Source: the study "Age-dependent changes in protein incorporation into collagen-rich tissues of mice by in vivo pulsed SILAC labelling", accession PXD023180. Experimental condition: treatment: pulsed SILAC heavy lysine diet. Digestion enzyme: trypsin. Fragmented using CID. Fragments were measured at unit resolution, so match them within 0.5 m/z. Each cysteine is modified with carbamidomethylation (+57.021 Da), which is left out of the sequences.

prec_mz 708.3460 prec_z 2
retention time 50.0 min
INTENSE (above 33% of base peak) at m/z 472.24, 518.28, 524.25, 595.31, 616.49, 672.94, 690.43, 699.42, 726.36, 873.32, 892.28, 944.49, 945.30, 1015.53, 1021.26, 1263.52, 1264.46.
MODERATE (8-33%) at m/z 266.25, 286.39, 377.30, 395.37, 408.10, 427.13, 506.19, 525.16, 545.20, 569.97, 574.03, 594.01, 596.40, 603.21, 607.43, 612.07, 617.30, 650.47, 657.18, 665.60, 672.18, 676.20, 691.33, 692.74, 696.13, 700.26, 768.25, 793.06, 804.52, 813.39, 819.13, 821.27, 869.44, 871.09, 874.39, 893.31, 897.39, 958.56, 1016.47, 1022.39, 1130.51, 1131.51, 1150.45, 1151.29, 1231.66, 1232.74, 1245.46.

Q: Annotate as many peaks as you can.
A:
m/z 266.25: y2
m/z 286.39: b3
m/z 395.37: y3
m/z 472.24: b5
m/z 506.19: y4-H2O
m/z 524.25: y4
m/z 595.31: y5
m/z 596.40: y5 isotope
m/z 616.49: y11 2+
m/z 672.18: b7-H2O
m/z 672.94: y12 2+
m/z 690.43: b7
m/z 691.33: b7 isotope
m/z 699.42: precursor-H2O 2+
m/z 726.36: y6
m/z 821.27: b8
m/z 873.32: y7
m/z 874.39: y7 isotope
m/z 892.28: b9
m/z 893.31: b9 isotope
m/z 944.49: y8
m/z 945.30: y8 isotope
m/z 1015.53: y9
m/z 1016.47: y9 isotope
m/z 1021.26: b10
m/z 1022.39: b10 isotope
m/z 1130.51: y10
m/z 1131.51: y10 isotope
m/z 1150.45: b11
m/z 1231.66: y11
m/z 1245.46: b12-H2O
m/z 1263.52: b12
m/z 1264.46: b12 isotope

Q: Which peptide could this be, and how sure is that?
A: AITDAAM(ox)MAEELK(+6) [0.98]

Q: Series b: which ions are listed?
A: b3, b5, b7, b8, b9, b10, b11 and b12.

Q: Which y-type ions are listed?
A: y2, y3, y4, y5, y6, y7, y8, y9, y10, y11 and y12.

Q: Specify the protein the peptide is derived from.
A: Myosin-2 (Myh2, G3UW82), residues 1765 to 1777 (shared; other genes: 8).

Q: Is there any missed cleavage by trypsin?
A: None present.